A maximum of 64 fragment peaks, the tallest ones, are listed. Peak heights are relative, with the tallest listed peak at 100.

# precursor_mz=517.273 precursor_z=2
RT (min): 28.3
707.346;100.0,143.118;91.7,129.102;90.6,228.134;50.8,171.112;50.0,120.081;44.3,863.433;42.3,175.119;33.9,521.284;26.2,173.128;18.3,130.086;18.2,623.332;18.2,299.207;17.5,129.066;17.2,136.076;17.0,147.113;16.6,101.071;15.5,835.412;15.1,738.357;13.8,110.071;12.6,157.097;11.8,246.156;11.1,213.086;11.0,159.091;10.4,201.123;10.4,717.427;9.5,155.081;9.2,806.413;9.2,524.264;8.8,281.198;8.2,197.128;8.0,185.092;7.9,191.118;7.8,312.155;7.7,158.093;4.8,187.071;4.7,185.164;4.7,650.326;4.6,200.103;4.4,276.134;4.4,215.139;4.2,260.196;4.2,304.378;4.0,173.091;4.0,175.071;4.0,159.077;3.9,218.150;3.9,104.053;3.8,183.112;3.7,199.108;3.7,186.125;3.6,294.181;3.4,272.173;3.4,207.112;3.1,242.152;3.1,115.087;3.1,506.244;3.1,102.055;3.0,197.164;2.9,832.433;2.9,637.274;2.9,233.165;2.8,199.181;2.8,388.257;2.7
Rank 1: GLGVGEFQAR - 0.99
Matched intensity: 64% | Bond coverage: 7 of 9 | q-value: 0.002 | Stretches of unproven order: G1-L2, F7-Q8
Assigned peaks:
101.071 Imm-Q
102.055 Imm-E
120.081 Imm-F
129.102 internal-GV-28
143.118 a2
157.097 internal-GV
158.093 y1-17
159.077 internal-GE-28
171.112 b2
175.119 y1
187.071 internal-GE
200.103 internal-QA
228.134 b3
246.156 y2
276.134 internal-FQ
521.284 y4
650.326 y5
707.346 y6
806.413 y7
863.433 y8

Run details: The origin of the sample is Prorocentrum donghaiense. Experimental condition: material: cells (field phytoplankton); setting: coastal sea, dinoflagellate bloom area; extract: tryptic peptides, high-pH reversed-phase fraction. Protease: trypsin. The measurements used Q Exactive HF as the mass spectrometer and HCD for fragmentation.